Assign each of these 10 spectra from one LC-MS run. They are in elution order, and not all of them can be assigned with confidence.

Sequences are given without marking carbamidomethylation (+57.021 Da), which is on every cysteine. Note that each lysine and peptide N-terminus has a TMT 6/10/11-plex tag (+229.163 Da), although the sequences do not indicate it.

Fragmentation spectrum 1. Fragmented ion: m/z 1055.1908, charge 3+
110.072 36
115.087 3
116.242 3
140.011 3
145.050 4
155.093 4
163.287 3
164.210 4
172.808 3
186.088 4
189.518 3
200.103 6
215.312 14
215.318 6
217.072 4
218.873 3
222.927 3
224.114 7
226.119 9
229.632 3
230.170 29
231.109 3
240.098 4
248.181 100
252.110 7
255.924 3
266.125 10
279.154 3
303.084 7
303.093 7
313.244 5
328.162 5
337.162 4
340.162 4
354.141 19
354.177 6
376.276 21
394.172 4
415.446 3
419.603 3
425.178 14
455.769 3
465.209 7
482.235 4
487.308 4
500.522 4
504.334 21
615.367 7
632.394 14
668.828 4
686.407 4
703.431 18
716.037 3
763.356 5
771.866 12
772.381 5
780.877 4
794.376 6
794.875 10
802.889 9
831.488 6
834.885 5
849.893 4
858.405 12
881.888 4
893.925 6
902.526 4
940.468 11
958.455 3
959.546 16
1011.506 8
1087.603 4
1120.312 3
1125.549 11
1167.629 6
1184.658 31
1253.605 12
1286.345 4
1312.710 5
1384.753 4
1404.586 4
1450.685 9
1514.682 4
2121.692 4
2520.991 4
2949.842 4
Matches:
1) QQNAASQANQMNHQAQPQGAQAQQK | fairly high, 90%
Formula: C123[13C]8H213N43[15N]2O44S
Calculated monoisotopic mass: 3162.5743 Da
Explained intensity: 40%
Bond coverage: 11 of 24
Protein's organism: Plasmodium falciparum
What each peak is: 376.276: y1+, 504.334: y2+, 632.394: y3+, 703.431: y4+, 831.488: y5+, 902.526: y6+, 959.546: y7+, 1087.603: y8+, 1184.658: y9+, 1312.710: y10+, 1011.506: y16++, 487.308: y2-NH3+, 615.367: y3-NH3+, 686.407: y4-NH3+, 1167.629: y9-NH3+, 940.468: b7-NH3+, 1125.549: b9-NH3+, 1253.605: b10-NH3+, 328.162: internal QAQ, 337.162: internal HQA, 354.177: internal QPQ, 482.235: internal PQGAQ, 110.072: immonium H, 230.170: tag ion

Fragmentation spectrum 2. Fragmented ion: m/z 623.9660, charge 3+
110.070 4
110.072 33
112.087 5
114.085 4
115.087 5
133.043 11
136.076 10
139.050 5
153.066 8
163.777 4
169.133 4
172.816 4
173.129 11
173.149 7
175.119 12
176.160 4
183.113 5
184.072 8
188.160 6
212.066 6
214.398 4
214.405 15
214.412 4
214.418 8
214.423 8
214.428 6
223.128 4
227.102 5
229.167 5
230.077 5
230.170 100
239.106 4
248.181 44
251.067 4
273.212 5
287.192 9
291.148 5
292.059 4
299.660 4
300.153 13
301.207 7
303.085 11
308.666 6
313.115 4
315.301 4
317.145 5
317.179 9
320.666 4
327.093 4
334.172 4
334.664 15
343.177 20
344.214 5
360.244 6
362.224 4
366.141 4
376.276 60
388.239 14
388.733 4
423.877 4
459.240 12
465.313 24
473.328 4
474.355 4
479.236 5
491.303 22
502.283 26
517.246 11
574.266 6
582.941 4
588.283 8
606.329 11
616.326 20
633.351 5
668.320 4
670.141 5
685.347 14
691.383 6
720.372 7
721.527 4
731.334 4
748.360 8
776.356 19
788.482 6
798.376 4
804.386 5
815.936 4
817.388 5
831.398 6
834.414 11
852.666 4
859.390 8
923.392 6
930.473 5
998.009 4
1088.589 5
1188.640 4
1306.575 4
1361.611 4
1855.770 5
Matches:
1) GTNNCM(ox)LNNN(deam)DK | high, 98%
Formula: C68[13C]8H126N20[15N]2O28S2
Calculated monoisotopic mass: 1868.8762 Da
Explained intensity: 38%
Bond coverage: 11 of 11
Protein's organism: Plasmodium falciparum
What each peak is: 376.276: y1+, 491.303: y2+, 606.329: y3+, 720.372: y4+, 834.414: y5+, 287.192: b1+, 388.239: b2+, 502.283: b3+, 616.326: b4+, 776.356: b5+, 923.392: b6+, 817.388: y5-NH3+, 930.473: y6-NH3+, 859.390: b6-CH4SO+, 360.244: a2+, 748.360: a5+, 133.043: immonium C(cam), 230.170: tag ion

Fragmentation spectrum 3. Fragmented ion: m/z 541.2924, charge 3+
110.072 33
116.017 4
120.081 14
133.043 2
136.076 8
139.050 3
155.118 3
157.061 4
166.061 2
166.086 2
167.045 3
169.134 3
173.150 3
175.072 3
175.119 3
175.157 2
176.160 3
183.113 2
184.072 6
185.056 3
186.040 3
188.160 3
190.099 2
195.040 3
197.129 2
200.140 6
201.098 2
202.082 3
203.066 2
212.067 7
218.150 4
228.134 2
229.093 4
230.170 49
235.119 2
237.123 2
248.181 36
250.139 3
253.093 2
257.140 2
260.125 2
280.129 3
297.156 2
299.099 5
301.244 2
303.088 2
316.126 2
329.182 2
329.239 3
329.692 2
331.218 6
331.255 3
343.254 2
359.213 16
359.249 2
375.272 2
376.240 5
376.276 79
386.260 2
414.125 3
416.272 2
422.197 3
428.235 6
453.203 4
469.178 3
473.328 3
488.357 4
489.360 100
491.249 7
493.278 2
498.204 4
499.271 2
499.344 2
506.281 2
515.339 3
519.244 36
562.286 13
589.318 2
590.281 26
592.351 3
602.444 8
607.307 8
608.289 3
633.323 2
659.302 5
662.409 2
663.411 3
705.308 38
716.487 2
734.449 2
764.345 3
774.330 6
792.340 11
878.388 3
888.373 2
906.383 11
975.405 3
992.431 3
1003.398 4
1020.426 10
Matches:
1) ECAN(deam)SNNILK | high, 99%
Formula: C62[13C]8H118N16[15N]2O23S
Calculated monoisotopic mass: 1620.8547 Da
Explained intensity: 63%
Bond coverage: 9 of 9
Protein's organism: Plasmodium falciparum
What each peak is: 376.276: y1+, 489.360: y2+, 602.444: y3+, 716.487: y4+, 359.213: b1+, 519.244: b2+, 590.281: b3+, 705.308: b4+, 792.340: b5+, 906.383: b6+, 1020.426: b7+, 359.249: y1-NH3+, 774.330: b5-H2O+, 888.373: b6-H2O+, 1003.398: b7-NH3+, 331.218: a1+, 491.249: a2+, 562.286: a3+, 764.345: a5+, 878.388: a6+, 992.431: a7+, 175.072: internal N(deam)S-CO, 184.072: internal SN-H2O, 185.056: internal N(deam)S-H2O, 200.140: internal NI-CO, 201.098: internal NN-CO, 202.082: internal SN, 203.066: internal N(deam)S, 228.134: internal NI, 229.093: internal NN, 316.126: internal SNN, 133.043: immonium C(cam), 230.170: tag ion

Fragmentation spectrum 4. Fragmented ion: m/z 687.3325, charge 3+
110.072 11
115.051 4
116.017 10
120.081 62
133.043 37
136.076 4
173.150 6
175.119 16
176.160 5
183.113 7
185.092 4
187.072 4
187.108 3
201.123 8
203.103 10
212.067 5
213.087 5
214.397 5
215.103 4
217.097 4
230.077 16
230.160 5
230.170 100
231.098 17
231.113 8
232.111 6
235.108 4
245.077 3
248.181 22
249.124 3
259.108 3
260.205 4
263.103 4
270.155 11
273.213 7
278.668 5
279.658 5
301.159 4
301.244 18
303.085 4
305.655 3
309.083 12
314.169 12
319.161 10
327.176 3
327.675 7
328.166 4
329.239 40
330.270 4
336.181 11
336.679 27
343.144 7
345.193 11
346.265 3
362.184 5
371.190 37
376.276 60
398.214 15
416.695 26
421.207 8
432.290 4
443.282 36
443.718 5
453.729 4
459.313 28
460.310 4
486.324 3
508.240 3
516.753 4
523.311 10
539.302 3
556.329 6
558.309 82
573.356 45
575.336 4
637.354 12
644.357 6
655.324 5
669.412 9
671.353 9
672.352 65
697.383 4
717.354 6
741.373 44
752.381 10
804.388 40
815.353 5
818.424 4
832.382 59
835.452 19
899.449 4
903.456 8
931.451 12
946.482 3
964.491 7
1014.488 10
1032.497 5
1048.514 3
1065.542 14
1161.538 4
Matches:
1) VNDNCVTEFN(deam)NM(ox)K | fairly high, 90%
Formula: C80[13C]8H140N20[15N]2O30S2
Calculated monoisotopic mass: 2058.9756 Da
Explained intensity: 58%
Bond coverage: 12 of 12
Protein's organism: Plasmodium falciparum
What each peak is: 376.276: y1+, 523.311: y2+, 637.354: y3+, 752.381: y4+, 899.449: y5+, 329.239: b1+, 443.282: b2+, 558.309: b3+, 672.352: b4+, 832.382: b5+, 931.451: b6+, 1032.497: b7+, 1161.538: b8+, 459.313: y2-CH4SO+, 573.356: y3-CH4SO+, 835.452: y5-CH4SO+, 964.491: y6-CH4SO+, 1065.542: y7-CH4SO+, 655.324: b4-NH3+, 815.353: b5-NH3+, 1014.488: b7-H2O+, 301.244: a1+, 644.357: a4+, 804.388: a5+, 903.456: a6+, 120.081: immonium F, 133.043: immonium C(cam), 230.170: tag ion

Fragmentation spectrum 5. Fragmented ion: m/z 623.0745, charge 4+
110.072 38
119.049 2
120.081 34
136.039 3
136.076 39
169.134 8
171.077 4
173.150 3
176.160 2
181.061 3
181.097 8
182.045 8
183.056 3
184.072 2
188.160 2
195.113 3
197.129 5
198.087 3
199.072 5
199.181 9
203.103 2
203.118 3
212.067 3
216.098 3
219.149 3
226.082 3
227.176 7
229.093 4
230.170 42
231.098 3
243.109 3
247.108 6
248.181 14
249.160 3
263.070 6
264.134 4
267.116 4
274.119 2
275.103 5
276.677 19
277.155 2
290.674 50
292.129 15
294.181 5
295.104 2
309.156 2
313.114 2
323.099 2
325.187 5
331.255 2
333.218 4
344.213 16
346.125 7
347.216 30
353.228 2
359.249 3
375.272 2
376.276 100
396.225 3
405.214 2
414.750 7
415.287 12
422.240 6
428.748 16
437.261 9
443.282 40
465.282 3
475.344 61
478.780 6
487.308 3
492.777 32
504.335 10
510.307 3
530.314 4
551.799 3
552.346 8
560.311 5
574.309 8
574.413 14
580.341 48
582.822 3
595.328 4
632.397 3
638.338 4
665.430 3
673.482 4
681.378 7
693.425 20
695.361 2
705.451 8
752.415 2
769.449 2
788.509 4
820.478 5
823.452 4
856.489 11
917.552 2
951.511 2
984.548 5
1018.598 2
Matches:
1) NVHLYQYQNNTDM(ox)FVK via the M+1 peak | high, 99%
Formula: C106[13C]8H172N26[15N]2O32S
Calculated monoisotopic mass: 2487.2622 Da
Explained intensity: 70%
Bond coverage: 12 of 15
Protein's organism: Plasmodium falciparum
What each peak is: 376.276: y1+, 475.344: y2+, 769.449: y4+, 344.213: b1+, 443.282: b2+, 580.341: b3+, 290.674: b3++, 693.425: b4+, 347.216: b4++, 856.489: b5+, 428.748: b5++, 984.548: b6+, 492.777: b6++, 574.309: b7++, 638.338: b8++, 695.361: b9++, 359.249: y1-NH3+, 705.451: y4-CH4SO+, 752.415: y4-NH3+, 820.478: y5-CH4SO+, 415.287: a2+, 552.346: a3+, 665.430: a4+, 198.087: internal NT-H2O, 216.098: internal NT, 229.093: internal NN, 243.109: internal QN, 249.160: internal LY-CO, 263.070: internal DM(ox), 264.134: internal YQ-CO, 277.155: internal LY, 292.129: internal YQ, 405.214: internal LYQ, 110.072: immonium H, 120.081: immonium F, 136.076: immonium Y, 230.170: tag ion

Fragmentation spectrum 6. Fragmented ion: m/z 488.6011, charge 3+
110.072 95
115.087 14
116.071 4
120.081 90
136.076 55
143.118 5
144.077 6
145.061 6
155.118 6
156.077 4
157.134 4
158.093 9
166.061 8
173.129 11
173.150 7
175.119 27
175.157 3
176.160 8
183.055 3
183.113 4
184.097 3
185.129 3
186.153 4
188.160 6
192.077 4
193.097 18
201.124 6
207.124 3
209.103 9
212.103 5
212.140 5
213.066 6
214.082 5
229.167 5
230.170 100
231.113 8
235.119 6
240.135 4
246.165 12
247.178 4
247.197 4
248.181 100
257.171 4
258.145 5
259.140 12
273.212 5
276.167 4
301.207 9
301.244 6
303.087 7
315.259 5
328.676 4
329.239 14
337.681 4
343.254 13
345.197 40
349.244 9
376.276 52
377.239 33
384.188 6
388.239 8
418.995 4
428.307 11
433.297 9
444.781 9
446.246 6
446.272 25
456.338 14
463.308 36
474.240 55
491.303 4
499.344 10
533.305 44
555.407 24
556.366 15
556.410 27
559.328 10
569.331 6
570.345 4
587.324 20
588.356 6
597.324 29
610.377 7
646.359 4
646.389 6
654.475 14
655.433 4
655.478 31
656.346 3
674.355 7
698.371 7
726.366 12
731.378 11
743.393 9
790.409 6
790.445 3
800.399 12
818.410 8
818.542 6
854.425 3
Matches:
1) N(deam)EISGSLSGLTR | high, 99%
Formula: C58[13C]4H107N16[15N]O23
Calculated monoisotopic mass: 1462.7830 Da
Explained intensity: 29%
Bond coverage: 10 of 11
Protein's organism: Plasmodium falciparum
What each peak is: 175.119: y1+, 276.167: y2+, 446.272: y4+, 533.305: y5+, 646.389: y6+, 790.445: y8+, 345.197: b1+, 474.240: b2+, 587.324: b3+, 674.355: b4+, 731.378: b5+, 818.410: b6+, 158.093: y1-NH3+, 259.140: y2-NH3+, 656.346: b4-H2O+, 800.399: b6-H2O+, 446.246: a2+, 559.328: a3+, 646.359: a4+, 240.135: internal ISG-H2O, 258.145: internal ISG, 230.170: tag ion

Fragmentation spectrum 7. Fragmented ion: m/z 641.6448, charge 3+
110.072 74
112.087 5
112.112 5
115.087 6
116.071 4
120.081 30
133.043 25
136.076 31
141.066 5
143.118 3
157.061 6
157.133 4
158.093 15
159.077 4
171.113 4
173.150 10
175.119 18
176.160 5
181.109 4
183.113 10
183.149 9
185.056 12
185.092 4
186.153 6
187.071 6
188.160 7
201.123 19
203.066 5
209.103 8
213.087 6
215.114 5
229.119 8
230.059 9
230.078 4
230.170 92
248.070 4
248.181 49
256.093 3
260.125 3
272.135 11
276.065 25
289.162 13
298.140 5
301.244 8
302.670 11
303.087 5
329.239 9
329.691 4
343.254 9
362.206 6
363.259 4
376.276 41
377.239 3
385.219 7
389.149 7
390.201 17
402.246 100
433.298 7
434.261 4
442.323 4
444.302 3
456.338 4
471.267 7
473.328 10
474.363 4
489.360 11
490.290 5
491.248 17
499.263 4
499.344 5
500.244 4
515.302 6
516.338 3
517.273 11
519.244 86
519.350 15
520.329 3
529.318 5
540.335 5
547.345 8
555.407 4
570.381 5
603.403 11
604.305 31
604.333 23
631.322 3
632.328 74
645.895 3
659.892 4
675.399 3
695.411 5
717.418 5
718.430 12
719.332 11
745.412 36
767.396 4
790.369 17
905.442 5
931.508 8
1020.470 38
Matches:
1) CEILCDIADSN(deam)LGGR | high, 99%
Formula: C75[13C]4H132N21[15N]O29S2
Calculated monoisotopic mass: 1921.9077 Da
Explained intensity: 57%
Bond coverage: 13 of 14
Protein's organism: Plasmodium falciparum
What each peak is: 175.119: y1+, 289.162: y3+, 402.246: y4+, 517.273: y5+, 604.305: y6+, 719.332: y7+, 790.369: y8+, 390.201: b1+, 519.244: b2+, 632.328: b3+, 745.412: b4+, 905.442: b5+, 1020.470: b6+, 158.093: y1-NH3+, 215.114: y2-NH3+, 272.135: y3-NH3+, 385.219: y4-NH3+, 500.244: y5-NH3+, 362.206: a1+, 491.248: a2+, 604.333: a3+, 717.418: a4+, 143.118: internal LG-CO, 159.077: internal AD-CO, 171.113: internal LG, 185.056: internal DS-H2O, 187.071: internal AD, 201.123: internal DI-CO, 203.066: internal DS, 229.119: internal DI, 248.070: internal CD-CO, 276.065: internal CD, 389.149: internal LCD, 112.087: immonium R-NH3, 133.043: immonium C(cam), 230.170: tag ion

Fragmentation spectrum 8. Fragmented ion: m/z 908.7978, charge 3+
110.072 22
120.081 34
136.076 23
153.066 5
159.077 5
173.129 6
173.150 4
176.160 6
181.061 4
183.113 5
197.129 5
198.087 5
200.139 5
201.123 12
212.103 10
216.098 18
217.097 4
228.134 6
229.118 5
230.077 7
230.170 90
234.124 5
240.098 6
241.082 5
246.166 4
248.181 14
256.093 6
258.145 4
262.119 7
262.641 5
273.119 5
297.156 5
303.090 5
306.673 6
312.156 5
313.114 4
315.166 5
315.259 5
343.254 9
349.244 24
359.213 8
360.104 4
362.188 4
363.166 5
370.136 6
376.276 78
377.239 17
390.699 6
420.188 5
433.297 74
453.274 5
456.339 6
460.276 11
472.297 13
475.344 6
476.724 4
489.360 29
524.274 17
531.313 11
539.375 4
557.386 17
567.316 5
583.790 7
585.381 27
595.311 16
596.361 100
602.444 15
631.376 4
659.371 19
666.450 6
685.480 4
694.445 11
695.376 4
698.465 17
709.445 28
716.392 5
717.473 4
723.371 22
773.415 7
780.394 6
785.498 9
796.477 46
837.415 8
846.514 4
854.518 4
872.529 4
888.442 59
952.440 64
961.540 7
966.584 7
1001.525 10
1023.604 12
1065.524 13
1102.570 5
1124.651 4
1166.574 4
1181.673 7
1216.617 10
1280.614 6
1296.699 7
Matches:
1) ELLLSSM(ox)EEEQ(deam)N(deam)IDEDIIK | fairly high, 90%
Formula: C111[13C]8H196N22[15N]2O45S
Calculated monoisotopic mass: 2723.3716 Da
Explained intensity: 24%
Bond coverage: 12 of 18
Protein's organism: Plasmodium falciparum
What each peak is: 376.276: y1+, 489.360: y2+, 602.444: y3+, 717.473: y4+, 846.514: y5+, 961.540: y6+, 359.213: b1+, 472.297: b2+, 585.381: b3+, 698.465: b4+, 785.498: b5+, 872.529: b6+, 854.518: b6-H2O+, 557.386: a3+, 230.170: tag ion

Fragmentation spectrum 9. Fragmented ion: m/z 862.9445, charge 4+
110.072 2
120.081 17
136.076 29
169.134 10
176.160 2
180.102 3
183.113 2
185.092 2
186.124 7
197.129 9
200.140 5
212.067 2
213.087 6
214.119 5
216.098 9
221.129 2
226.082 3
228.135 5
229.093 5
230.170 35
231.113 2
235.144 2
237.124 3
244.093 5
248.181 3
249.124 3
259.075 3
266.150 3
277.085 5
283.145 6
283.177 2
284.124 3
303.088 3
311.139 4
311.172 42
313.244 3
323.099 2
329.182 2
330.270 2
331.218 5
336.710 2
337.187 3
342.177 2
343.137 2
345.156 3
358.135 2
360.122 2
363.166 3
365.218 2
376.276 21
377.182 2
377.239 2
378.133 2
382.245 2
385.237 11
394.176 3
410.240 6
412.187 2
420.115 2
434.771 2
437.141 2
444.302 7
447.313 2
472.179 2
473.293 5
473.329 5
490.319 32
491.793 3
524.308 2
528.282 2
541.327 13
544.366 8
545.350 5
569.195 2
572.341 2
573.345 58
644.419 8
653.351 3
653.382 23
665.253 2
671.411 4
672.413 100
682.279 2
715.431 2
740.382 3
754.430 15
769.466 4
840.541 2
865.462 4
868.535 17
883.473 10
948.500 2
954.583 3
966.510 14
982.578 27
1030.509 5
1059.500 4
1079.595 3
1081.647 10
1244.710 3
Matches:
1) TLEVPVNVYFTNINENNNIM(ox)ETYNK via the M+1 peak | fairly high, 95%
Formula: C147[13C]8H241N35[15N]2O49S
Calculated monoisotopic mass: 3446.7434 Da
Explained intensity: 83%
Bond coverage: 15 of 24
Protein's organism: Plasmodium falciparum
What each peak is: 376.276: y1+, 490.319: y2+, 653.382: y3+, 754.430: y4+, 883.473: y5+, 1030.509: y6+, 331.218: b1+, 444.302: b2+, 573.345: b3+, 672.413: b4+, 769.466: b5+, 868.535: b6+, 982.578: b7+, 1081.647: b8+, 1244.710: b9+, 473.293: y2-NH3+, 865.462: y5-H2O+, 966.510: y6-CH4SO+, 1079.595: y7-CH4SO+, 545.350: a3+, 644.419: a4+, 840.541: a6+, 954.583: a7+, 169.134: internal VP-CO, 186.124: internal VN-CO, 197.129: internal VP, 200.140: internal NI-CO, 214.119: internal VN, 216.098: internal TN, 221.129: internal FT-CO, 226.082: internal NE-H2O, 228.135: internal NI, 229.093: internal NN, 231.113: internal FT-H2O, 244.093: internal NE, 249.124: internal FT, 259.075: internal M(ox)E-H2O, 277.085: internal M(ox)E, 283.145: internal YF-CO, 311.139: internal YF, 311.172: internal PVN, 329.182: internal TNI, 342.177: internal NIN, 343.137: internal NNN, 345.156: internal FTN-H2O, 358.135: internal NEN, 360.122: internal M(ox)ET-H2O, 363.166: internal FTN, 377.182: internal NVY, 378.133: internal M(ox)ET, 394.176: internal YFT-H2O, 410.240: internal VPVN, 412.187: internal YFT, 472.179: internal NENN, 120.081: immonium F, 136.076: immonium Y, 230.170: tag ion

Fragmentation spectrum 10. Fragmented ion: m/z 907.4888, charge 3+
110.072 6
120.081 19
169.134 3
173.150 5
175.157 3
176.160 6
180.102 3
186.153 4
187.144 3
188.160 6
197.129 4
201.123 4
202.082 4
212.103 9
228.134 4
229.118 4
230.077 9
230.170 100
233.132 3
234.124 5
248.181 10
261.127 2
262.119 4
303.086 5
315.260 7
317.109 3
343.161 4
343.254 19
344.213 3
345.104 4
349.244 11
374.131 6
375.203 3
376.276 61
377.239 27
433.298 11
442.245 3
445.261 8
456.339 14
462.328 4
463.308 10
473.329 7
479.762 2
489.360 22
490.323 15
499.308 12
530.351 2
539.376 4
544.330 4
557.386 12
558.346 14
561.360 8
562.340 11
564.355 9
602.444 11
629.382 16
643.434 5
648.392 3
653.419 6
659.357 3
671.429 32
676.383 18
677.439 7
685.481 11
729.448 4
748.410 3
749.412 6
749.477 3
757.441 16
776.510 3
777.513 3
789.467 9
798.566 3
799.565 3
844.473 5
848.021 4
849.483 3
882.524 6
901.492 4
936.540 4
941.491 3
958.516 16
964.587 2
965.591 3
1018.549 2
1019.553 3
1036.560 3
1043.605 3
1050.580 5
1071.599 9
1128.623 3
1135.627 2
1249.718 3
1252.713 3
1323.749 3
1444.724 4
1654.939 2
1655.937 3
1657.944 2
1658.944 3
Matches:
1) NTLAQSGGLGSNDLINFLNQ(deam)GK | low, 60%
2) NTLAQSGGLGSNDLINFLN(deam)QGK | low, 40%
These differ only in where the modification sits.
Protein's organism: Plasmodium falciparum
What each peak is, assuming the first: 376.276: y1+, 433.298: y2+, 562.340: y3+, 676.383: y4+, 789.467: y5+, 936.540: y6+, 1050.580: y7+, 344.213: b1+, 445.261: b2+, 558.346: b3+, 629.382: b4+, 757.441: b5+, 844.473: b6+, 901.492: b7+, 958.516: b8+, 1071.599: b9+, 1128.623: b10+, 1444.724: b13+, 544.330: y3-H2O+, 659.357: y4-NH3+, 941.491: b8-NH3+, 530.351: a3+, 729.448: a5+, 1043.605: a9+, 202.082: internal SGG, 228.134: internal GGL, 317.109: internal SND, 343.161: internal NDL, 374.131: internal GSND, 375.203: internal INF, 120.081: immonium F, 230.170: tag ion

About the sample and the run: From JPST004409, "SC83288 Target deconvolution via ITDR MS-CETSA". The material is from Plasmodium falciparum. Digestion enzyme: trypsin. These are HCD spectra acquired on Q Exactive.